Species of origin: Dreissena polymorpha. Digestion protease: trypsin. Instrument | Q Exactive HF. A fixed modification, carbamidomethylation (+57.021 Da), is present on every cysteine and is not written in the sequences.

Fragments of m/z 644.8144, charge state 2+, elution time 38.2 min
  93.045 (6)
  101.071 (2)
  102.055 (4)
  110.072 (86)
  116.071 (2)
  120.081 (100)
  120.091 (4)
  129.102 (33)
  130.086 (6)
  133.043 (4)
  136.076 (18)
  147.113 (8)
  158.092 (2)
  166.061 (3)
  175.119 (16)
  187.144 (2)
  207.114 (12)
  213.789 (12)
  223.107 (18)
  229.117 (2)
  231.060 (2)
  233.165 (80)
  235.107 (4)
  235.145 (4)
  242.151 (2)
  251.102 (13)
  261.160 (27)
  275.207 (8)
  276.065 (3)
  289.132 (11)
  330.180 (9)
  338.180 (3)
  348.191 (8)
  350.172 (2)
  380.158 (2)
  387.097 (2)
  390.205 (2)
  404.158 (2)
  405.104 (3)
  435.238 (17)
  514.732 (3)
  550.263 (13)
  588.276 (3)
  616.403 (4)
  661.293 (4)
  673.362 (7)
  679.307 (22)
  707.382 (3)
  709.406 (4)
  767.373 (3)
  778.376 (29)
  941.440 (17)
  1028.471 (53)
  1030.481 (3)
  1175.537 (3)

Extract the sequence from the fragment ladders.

Precursor at m/z 644.8144 and 2+, hence neutral mass 1287.614 Da.

y series, C-terminal end first, starting from the mass of water plus a proton (19.018):
y1 147.113: +128.095 = K
y2 275.207: +128.094 = K
y3 435.238: +160.031 = C(+57.02)
y4 550.263: +115.025 = D
y5 679.307: +129.044 = E
y6 778.376: +99.069 = V
y7 941.440: +163.064 = Y
y8 1028.471: +87.031 = S
y9 1175.537: +147.066 = F
What is left from the last y ion to MH+: 113.08 = L/I

b series from the N-terminal end, starting value H+ (1.007):
b2 261.160: +260.153 = a mass that would fit F + L/I
b3 348.191: +87.031 = S

This spectrum was matched to LFSYVEDCKK, which has a computed mass of 1287.617 Da. Note that the steps do not separate L from I.

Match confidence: 99%
Labelled peaks: 102.055 is Imm-E; 120.081 is Imm-F; 129.102 is y1-H2O; 130.086 is y1-NH3; 133.043 is Imm-C(cam); 136.076 is Imm-Y; 147.113 is y1; 207.114 is internal FS-CO; 223.107 is internal SY-CO; 229.117 is internal VE; 233.165 is a2; 235.107 is internal FS; 251.102 is internal SY; 261.160 is b2; 275.207 is y2; 276.065 is internal DC; 289.132 is internal CK; 330.180 is b3-H2O; 348.191 is b3; 350.172 is internal SYV; 387.097 is internal EDC-H2O; 404.158 is internal DCK; 405.104 is internal EDC; 435.238 is y3; 550.263 is y4; 588.276 is y9^2+; 661.293 is y5-H2O; 679.307 is y5; 778.376 is y6; 941.440 is y7; 1028.471 is y8; 1175.537 is y9